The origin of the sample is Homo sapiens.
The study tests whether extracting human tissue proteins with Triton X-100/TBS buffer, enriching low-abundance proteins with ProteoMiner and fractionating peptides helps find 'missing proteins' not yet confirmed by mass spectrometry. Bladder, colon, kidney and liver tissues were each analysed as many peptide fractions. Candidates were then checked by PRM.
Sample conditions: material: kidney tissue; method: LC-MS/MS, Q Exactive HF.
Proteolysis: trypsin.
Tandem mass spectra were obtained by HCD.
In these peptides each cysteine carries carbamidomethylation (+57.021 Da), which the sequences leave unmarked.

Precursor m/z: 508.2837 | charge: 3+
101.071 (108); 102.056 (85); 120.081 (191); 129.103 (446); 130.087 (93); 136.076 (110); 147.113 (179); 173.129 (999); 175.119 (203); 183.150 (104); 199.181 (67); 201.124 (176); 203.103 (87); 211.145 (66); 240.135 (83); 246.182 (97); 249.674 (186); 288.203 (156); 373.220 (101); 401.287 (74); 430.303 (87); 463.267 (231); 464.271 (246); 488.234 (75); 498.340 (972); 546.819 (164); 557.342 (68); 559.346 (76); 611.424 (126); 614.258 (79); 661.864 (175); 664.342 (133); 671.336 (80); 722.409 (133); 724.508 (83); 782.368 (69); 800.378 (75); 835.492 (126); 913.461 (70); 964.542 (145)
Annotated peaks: 147.113: y1, 246.182: y2, 430.303: y4, 559.346: y5, 722.409: y6, 835.492: y7, 964.542: y8, 546.819: y9^2, 661.864: y11^2, 201.124: b2, 129.103: y1-18, 130.087: y1-17, 173.129: a2, 488.234: TEKE internal, 102.056: imm. E, 136.076: imm. Y
Peptide matches:
1) TVTEKELYEALVK (99%)
Monoisotopic mass: 1521.8290 Da; Mass error: +0.2 ppm; From protein: 2-hydroxyacylsphingosine 1-beta-galactosyltransferase (UGT8, Q16880); Protein positions: 403-415; Precursor neutral mass: 1521.829 Da; Order not shown by the fragments: T1-V2, T3-E4, A10-L11